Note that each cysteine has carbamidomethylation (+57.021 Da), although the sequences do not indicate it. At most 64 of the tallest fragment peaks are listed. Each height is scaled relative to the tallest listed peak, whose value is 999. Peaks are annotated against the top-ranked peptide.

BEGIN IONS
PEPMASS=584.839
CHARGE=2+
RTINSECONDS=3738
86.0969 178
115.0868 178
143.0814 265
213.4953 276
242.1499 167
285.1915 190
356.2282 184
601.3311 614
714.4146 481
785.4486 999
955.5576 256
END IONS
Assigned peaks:
- y5, 601.3311
- y6, 714.4146
- y7, 785.4486
- y9, 955.5576
- b2, 143.0814
- a2, 115.0868
- internal AGL, 242.1499
- immonium L/I, 86.0969
Possible identities:
1) AAAGLALEVTPR	probable
Modified residues: none | Elemental formula: C51H89N15O16 | Share of listed intensity explained: 83% | Bonds covered: 5 of 11 | Order taken from the database: G4-L5, E8-R12

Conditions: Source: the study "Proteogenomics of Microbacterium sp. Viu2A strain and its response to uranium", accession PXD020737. Sample origin: Microbacterium sp. The protein sample was treated with trypsin for digestion. Spectra from Q Exactive HF.